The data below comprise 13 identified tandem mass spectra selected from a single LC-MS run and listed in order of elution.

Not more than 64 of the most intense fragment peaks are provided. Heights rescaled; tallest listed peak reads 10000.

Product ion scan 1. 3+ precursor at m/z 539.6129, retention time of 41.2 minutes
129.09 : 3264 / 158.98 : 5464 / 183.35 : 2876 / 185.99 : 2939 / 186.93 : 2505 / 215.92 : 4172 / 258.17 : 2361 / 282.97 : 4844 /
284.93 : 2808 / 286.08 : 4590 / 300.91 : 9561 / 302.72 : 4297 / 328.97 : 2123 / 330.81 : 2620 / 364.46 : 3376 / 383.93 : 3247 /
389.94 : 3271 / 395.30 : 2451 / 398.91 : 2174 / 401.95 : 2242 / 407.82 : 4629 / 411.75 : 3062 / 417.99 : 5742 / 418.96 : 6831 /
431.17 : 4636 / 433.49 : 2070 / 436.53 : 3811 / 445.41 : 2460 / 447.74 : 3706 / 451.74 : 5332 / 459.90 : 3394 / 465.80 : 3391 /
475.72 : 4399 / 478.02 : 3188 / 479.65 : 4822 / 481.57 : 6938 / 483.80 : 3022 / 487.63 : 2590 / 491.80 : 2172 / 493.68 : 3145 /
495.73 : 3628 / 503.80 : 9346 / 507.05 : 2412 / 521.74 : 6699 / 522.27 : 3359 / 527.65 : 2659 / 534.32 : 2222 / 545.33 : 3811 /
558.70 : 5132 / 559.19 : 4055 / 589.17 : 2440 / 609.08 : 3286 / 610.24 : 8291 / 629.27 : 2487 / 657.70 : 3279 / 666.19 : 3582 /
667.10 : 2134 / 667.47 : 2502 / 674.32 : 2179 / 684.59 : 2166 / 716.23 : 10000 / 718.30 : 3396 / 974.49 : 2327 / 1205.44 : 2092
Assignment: DAVNTGADKAKDAVNK (very strong, 99%)
Cleavages seen: 6 of 15
Peak labels:
- 129.09: y1-H2O
- 158.98: a2
- 258.17: a3
- 286.08: b3
- 431.17: y4
- 436.53: b9(2+)
- 527.65: b11-H2O(2+) or b11-NH3(2+)
- 558.70: y11(2+)
- 629.27: b7 or b13(2+)
- 666.19: y13(2+)
- 674.32: y6
- 716.23: y14(2+)

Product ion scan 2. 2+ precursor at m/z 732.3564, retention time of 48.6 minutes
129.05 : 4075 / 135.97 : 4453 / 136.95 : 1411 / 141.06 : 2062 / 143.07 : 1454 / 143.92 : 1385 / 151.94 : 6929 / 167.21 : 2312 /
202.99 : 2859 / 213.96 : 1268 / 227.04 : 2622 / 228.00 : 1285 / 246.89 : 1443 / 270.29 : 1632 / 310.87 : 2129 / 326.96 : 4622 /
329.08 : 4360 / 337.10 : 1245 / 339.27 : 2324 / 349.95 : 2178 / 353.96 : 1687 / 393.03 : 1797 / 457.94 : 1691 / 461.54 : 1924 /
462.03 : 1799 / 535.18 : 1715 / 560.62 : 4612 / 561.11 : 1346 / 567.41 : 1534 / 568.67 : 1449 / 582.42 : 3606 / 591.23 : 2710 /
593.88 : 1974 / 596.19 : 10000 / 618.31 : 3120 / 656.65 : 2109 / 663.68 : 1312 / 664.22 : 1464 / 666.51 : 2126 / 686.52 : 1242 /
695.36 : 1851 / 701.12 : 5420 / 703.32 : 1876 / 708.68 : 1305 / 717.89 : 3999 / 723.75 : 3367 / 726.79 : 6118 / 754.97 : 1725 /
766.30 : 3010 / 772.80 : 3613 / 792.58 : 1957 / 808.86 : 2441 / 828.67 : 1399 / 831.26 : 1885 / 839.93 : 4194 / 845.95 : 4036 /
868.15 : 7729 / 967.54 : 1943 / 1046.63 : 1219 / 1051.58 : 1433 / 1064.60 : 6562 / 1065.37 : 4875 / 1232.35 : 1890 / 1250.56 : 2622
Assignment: AAAGEPVISDSM(ox)TAK (strong, 90%)
Cleavages seen: 5 of 14
Peak labels:
- 129.05: y1-H2O
- 143.07: b2
- 213.96: b3
- 535.18: y5-H2O
- 596.19: b7
- 868.15: y8
- 967.54: y9
- 1064.60: y10
- 1250.56: y12

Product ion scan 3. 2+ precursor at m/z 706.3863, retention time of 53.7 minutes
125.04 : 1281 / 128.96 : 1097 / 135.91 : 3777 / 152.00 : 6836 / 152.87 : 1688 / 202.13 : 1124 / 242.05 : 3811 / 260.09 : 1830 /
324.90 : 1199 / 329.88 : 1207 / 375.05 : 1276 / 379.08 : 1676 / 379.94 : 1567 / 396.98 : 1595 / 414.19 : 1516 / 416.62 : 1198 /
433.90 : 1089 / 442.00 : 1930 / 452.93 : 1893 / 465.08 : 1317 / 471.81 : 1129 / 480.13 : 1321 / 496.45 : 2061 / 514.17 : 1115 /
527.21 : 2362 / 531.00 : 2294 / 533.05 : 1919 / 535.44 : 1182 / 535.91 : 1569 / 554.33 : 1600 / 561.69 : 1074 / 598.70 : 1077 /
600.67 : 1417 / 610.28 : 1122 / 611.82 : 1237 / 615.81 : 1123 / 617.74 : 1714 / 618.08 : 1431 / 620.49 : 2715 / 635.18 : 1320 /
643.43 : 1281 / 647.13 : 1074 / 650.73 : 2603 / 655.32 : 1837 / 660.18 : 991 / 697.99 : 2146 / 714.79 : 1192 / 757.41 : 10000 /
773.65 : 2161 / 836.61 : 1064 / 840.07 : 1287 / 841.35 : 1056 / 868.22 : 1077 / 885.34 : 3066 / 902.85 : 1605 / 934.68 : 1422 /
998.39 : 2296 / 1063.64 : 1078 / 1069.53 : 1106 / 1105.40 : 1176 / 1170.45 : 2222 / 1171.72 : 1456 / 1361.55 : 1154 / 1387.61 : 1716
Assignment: QLTAIQPAQSQAR (very strong, 99%)
Cleavages seen: 6 of 12
Peak labels:
- 242.05: b2
- 379.08: y7(2+)
- 414.19: b4
- 527.21: b5
- 535.44: y10(2+)
- 655.32: b6
- 660.18: y6
- 757.41: y7
- 885.34: y8
- 998.39: y9
- 1069.53: y10
- 1170.45: y11

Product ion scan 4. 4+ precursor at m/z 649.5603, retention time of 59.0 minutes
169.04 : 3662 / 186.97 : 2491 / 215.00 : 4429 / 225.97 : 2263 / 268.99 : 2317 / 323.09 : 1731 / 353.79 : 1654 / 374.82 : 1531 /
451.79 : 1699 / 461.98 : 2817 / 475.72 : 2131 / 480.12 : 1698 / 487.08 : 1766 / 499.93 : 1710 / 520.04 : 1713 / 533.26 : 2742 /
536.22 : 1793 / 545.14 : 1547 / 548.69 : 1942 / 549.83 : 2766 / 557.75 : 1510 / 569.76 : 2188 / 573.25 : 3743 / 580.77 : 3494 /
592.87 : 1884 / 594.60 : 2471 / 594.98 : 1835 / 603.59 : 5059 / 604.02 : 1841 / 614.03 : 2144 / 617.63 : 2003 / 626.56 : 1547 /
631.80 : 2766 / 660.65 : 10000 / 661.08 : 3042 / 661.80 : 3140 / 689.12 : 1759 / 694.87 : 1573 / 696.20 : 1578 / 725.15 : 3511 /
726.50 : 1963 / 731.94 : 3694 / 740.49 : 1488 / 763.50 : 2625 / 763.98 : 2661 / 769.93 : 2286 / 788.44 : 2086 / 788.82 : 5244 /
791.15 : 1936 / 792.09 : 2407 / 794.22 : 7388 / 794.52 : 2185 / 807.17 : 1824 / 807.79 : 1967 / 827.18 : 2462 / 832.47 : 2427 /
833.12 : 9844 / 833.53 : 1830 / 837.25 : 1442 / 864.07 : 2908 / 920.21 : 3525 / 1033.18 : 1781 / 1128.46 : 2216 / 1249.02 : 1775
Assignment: VDGNQGGKLNYEPNREGAYAASER (very strong, 99%)
Cleavages seen: 11 of 23
Peak labels:
- 186.97: a2
- 215.00: b2
- 461.98: y4
- 533.26: y5
- 614.03: y16(3+)
- 660.65: y12(2+)
- 694.87: y19(3+)
- 696.20: y6
- 725.15: y13(2+)
- 794.52: y22(3+)
- 807.17: y14(2+) or y8-NH3
- 807.79: b23(3+)
- 833.12: y23(3+)
- 864.07: y15(2+)
- 920.21: y16(2+)
- 1128.46: b11-H2O
- 1249.02: y23(2+)

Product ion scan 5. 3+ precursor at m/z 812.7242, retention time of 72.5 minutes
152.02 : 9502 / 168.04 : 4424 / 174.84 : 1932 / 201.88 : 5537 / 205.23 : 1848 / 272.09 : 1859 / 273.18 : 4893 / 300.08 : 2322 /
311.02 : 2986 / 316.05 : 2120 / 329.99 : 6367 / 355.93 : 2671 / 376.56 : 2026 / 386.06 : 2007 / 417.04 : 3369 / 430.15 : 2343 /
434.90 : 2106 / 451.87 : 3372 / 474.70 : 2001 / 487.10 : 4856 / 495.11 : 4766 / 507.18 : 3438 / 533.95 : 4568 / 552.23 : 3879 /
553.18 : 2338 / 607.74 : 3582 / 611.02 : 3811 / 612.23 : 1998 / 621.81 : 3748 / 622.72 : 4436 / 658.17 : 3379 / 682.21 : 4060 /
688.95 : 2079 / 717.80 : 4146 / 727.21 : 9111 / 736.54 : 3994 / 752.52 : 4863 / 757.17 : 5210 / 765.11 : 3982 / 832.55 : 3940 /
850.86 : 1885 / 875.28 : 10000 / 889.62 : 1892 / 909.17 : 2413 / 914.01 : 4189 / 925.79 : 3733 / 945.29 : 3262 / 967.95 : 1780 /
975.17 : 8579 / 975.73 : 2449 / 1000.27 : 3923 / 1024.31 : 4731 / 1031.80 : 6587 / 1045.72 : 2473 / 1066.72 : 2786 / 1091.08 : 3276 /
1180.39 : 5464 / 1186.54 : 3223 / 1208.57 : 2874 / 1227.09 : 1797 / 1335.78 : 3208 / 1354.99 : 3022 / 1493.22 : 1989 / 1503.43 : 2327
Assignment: SNATIVTYGM(ox)GVTQHNEGTANVR (strong, 85%)
Cleavages seen: 8 of 22
Peak labels:
- 174.84: y1
- 201.88: b2
- 273.18: b3
- 355.93: b4-H2O
- 487.10: b5
- 765.11: y14(2+)
- 875.28: y16(2+)
- 925.79: y17(2+)
- 975.17: y18(2+)
- 1031.80: y19(2+)

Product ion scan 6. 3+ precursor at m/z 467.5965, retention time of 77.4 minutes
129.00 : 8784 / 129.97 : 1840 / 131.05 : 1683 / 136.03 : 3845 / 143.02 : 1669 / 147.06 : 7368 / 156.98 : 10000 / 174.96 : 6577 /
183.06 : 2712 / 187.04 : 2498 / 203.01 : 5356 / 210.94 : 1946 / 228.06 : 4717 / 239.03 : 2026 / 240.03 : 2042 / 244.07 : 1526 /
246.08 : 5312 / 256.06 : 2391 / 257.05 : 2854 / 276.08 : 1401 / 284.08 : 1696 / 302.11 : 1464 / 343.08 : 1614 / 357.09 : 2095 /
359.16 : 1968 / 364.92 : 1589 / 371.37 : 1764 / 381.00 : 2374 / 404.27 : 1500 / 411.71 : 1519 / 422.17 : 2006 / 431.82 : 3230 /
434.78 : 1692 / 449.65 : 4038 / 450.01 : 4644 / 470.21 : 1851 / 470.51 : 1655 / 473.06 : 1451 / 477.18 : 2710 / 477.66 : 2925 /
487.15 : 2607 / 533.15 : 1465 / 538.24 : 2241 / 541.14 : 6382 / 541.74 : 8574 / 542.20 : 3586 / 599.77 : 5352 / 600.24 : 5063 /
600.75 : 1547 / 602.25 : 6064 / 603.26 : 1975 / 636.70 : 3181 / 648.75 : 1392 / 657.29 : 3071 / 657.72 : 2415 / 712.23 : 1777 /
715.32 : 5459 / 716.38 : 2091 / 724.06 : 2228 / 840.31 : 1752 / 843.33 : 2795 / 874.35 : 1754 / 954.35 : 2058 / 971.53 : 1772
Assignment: SDVQQKIDQIVK (very strong, 99%)
Cleavages seen: 11 of 11
Peak labels:
- 129.00: y1-H2O
- 147.06: y1
- 174.96: a2
- 203.01: b2
- 228.06: y2-H2O
- 244.07: y4(2+)
- 246.08: y2
- 284.08: b3-H2O
- 302.11: b3
- 359.16: y3
- 422.17: y7(2+)
- 470.21: y4-NH3
- 487.15: y4
- 599.77: y10(2+)
- 602.25: y5
- 603.26: y5 isotope
- 657.29: y11(2+)
- 715.32: y6
- 716.38: y6 isotope
- 843.33: y7
- 971.53: y8

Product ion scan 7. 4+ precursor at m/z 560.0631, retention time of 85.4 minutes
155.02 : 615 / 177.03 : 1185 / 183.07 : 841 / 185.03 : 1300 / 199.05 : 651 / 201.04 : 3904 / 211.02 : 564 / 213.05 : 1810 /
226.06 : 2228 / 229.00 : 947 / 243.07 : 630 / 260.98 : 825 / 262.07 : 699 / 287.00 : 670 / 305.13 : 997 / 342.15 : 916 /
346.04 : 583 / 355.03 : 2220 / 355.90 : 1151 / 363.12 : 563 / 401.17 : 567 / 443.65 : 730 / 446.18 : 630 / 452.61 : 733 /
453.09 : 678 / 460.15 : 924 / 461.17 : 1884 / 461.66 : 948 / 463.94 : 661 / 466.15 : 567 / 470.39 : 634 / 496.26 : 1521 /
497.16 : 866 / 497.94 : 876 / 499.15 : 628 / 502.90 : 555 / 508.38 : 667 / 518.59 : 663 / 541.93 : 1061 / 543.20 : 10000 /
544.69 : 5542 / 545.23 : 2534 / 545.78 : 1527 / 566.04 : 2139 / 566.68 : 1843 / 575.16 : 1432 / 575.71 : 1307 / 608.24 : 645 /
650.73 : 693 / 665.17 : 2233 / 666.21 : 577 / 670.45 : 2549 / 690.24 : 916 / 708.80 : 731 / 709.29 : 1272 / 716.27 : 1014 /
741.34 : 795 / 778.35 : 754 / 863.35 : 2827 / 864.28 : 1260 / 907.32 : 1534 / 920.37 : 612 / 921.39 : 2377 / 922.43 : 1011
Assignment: EVPKRDVLPDPKFGNVEVAK (very strong, 99%)
Cleavages seen: 10 of 19
Peak labels:
- 201.04: a2
- 211.02: b2-H2O
- 229.00: b2
- 363.12: b6(2+)
- 446.18: y4
- 496.26: y9(2+)
- 543.20: y15(3+)
- 544.69: y10(2+)
- 545.23: y5
- 575.16: b10(2+)
- 650.73: y12(2+)
- 670.45: y18(3+)
- 716.27: y7
- 863.35: y8
- 864.28: y8 isotope
- 920.37: b8-NH3

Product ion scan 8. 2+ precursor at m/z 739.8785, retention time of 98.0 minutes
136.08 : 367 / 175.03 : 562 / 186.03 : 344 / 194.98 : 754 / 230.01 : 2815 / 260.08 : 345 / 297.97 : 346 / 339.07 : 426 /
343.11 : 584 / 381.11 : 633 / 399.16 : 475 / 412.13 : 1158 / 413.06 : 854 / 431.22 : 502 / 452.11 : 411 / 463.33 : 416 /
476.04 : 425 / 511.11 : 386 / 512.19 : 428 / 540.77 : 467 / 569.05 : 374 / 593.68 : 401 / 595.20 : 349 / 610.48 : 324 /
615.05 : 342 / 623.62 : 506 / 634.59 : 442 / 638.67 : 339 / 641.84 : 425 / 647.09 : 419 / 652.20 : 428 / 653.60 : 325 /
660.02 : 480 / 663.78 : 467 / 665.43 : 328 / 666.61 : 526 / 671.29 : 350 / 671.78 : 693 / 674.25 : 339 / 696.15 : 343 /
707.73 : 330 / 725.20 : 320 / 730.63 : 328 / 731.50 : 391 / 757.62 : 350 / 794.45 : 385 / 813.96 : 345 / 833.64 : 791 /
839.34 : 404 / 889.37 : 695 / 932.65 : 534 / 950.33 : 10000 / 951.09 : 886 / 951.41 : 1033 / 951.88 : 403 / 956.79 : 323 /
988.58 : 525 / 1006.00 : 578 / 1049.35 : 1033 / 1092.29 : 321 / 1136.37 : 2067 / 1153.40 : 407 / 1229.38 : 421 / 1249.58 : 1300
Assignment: TQISVPDAESLYR (strong, 90%)
Cleavages seen: 5 of 12
Peak labels:
- 136.08: immonium Y
- 175.03: y1
- 230.01: b2
- 343.11: b3
- 412.13: b4-H2O
- 511.11: b5-H2O
- 512.19: b5-NH3
- 950.33: y8
- 1049.35: y9
- 1136.37: y10
- 1249.58: y11

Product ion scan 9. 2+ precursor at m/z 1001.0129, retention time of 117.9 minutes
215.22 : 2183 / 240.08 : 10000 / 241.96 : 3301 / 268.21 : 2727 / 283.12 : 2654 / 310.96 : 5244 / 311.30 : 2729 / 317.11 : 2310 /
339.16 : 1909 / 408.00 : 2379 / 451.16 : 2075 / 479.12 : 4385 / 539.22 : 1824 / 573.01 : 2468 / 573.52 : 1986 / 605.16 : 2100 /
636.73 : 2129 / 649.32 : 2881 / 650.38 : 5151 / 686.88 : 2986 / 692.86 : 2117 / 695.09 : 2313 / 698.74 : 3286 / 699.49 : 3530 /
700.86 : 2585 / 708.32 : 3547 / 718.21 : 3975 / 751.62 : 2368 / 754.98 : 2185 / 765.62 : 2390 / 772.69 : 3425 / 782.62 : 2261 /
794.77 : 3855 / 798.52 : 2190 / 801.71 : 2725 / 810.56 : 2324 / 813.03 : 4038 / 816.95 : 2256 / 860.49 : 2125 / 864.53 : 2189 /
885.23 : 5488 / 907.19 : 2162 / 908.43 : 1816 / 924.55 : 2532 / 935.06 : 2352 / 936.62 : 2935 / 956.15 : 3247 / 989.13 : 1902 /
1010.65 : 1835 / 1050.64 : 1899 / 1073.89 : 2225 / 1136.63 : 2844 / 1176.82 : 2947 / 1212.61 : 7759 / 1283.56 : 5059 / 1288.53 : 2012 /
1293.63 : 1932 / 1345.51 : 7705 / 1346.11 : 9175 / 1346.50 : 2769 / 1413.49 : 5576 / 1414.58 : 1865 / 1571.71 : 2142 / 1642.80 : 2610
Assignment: (pyro)-QGASDYIVKPVDGEELLGK (strong, 90%)
Cleavages seen: 6 of 18
Peak labels:
- 240.08: b3
- 317.11: y3
- 605.16: b6
- 698.74: y13(2+)
- 718.21: b7
- 860.49: y8
- 936.62: y18-H2O(2+)
- 1283.56: y12
- 1571.71: b15

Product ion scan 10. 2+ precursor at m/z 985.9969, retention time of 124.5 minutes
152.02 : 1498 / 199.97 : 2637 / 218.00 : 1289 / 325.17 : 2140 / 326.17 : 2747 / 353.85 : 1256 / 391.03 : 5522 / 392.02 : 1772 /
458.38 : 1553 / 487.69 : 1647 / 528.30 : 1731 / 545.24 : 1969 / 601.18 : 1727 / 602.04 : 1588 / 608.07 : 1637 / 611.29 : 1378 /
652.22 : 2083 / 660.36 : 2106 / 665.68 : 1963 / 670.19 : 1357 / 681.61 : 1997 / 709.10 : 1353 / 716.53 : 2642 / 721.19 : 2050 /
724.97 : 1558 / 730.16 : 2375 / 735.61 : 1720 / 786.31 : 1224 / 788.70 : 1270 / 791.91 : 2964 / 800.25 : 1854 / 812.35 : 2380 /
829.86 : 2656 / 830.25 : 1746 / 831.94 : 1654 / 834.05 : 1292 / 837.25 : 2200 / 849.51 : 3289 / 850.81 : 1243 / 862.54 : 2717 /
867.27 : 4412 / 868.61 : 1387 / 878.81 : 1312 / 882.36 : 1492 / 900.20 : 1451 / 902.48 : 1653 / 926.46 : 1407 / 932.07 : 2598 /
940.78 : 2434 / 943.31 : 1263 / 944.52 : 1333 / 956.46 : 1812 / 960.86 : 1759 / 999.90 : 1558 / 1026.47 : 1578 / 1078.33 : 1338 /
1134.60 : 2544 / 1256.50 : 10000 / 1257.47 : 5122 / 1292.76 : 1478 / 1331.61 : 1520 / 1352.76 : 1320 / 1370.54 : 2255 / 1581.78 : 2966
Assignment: M(ox)NEPLNPESLGIDTLGVR (very strong, 99%)
Cleavages seen: 8 of 17
Peak labels:
- 391.03: b3
- 392.02: b3 isotope
- 528.30: y5-NH3
- 545.24: y5
- 601.18: b5
- 660.36: y6
- 812.35: b7
- 830.25: y8
- 926.46: y9-NH3
- 943.31: y9
- 1256.50: y12
- 1257.47: y12 isotope
- 1370.54: y13

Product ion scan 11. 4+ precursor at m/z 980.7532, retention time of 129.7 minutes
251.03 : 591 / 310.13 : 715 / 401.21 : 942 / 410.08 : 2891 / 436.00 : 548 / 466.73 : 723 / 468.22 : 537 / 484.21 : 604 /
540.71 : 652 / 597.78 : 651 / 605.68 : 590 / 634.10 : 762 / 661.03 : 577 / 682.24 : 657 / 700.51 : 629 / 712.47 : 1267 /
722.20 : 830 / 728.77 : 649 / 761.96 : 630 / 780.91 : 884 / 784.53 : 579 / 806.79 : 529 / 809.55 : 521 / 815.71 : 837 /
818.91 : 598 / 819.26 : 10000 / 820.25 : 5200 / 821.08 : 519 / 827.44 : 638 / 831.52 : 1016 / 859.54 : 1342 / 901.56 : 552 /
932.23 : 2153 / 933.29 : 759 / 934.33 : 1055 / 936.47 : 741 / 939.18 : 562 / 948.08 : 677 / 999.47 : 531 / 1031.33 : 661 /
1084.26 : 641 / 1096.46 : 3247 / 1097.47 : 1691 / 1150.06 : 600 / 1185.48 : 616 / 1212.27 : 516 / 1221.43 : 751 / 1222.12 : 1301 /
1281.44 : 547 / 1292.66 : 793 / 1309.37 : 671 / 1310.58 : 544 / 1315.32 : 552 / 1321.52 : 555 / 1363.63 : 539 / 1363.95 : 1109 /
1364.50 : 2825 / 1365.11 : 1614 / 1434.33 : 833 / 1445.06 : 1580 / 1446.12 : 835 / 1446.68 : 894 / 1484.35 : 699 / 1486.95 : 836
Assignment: IAVTEANKLGVPVIGVVDTNHSPEGIDYVIPGNDDSSK (strong, 90%)
Cleavages seen: 12 of 37
Peak labels:
- 410.08: y8(2+)
- 436.00: y4
- 466.73: y9(2+)
- 722.20: y7
- 819.26: y8
- 820.25: y8 isotope
- 827.44: b8
- 932.23: y9
- 933.29: y9 isotope
- 939.18: b19(2+)
- 1031.33: y10
- 1096.46: b11
- 1097.47: b11 isotope
- 1292.66: b13
- 1309.37: y12
- 1363.63: b27(2+)
- 1364.50: y26(2+)
- 1445.06: b28(2+)

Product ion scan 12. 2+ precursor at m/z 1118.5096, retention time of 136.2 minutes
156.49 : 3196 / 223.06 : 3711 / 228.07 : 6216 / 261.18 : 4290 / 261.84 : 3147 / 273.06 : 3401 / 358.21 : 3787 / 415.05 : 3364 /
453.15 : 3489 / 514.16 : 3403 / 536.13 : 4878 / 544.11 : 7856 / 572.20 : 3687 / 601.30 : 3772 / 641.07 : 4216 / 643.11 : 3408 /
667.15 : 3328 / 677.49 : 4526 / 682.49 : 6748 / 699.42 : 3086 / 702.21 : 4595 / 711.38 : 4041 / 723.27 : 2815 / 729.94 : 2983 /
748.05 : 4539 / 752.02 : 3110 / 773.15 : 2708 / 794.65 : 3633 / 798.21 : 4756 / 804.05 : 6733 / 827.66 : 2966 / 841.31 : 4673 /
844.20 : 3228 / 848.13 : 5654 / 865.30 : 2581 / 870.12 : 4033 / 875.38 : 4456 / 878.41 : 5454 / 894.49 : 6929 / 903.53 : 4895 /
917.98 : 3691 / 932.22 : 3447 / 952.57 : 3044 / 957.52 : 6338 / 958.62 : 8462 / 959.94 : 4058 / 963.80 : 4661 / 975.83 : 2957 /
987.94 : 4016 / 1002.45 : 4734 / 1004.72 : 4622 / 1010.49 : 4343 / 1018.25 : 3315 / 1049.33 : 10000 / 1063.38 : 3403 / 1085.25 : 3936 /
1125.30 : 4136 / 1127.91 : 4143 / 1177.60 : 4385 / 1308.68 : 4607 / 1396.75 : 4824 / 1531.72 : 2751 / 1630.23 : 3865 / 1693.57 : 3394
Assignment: YM(ox)NFDQIEDFKEVADGVTV (strong, 90%)
Cleavages seen: 4 of 18
Peak labels:
- 572.20: b4
- 711.38: y13(2+)
- 798.21: b6-NH3
- 865.30: b14-H2O(2+) or b14-NH3(2+)
- 963.80: y17(2+)
- 1308.68: y12
- 1531.72: y14-H2O

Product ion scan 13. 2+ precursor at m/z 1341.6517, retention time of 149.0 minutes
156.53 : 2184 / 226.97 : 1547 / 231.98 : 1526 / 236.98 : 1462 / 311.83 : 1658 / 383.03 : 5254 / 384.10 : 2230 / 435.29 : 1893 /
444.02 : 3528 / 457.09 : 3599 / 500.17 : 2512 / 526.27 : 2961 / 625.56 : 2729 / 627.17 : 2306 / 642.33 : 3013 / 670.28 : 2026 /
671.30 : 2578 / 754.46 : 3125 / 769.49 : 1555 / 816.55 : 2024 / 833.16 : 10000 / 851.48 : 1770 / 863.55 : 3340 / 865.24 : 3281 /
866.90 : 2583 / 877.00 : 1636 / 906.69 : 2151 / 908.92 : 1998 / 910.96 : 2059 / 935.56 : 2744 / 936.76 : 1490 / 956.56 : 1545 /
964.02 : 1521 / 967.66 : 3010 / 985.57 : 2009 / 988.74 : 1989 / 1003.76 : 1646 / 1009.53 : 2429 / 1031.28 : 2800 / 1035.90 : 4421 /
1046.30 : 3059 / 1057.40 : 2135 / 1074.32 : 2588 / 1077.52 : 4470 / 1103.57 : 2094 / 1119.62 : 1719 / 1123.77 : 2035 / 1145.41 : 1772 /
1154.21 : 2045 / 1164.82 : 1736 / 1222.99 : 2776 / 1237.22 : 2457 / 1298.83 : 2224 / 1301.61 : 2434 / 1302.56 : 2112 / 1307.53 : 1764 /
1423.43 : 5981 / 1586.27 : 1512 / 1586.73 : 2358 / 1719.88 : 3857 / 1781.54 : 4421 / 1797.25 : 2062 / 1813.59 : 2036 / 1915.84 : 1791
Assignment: LLADSGLPVTEVADYTGFPEM(ox)LDGR (strong, 90%)
Cleavages seen: 10 of 24
Peak labels:
- 226.97: b2
- 231.98: y2
- 500.17: b5
- 642.33: a7
- 670.28: b7
- 833.16: y7
- 908.92: y16(2+)
- 967.66: b10
- 1301.61: y11
- 1302.56: y11 isotope
- 1586.73: y14
- 1915.84: y17

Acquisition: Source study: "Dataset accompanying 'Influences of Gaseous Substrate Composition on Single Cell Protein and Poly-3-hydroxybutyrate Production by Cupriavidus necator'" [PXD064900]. The biological source of the sample is Cupriavidus necator H16. The sample: strain: H16 (ATCC 17699); material: cell pellet; medium: defined minimal medium DSM 55 modified. Digestion of the proteins employed trypsin. MS/MS acquired on Orbitrap Fusion Lumos. Fragment m/z values are accurate only to about 0.5.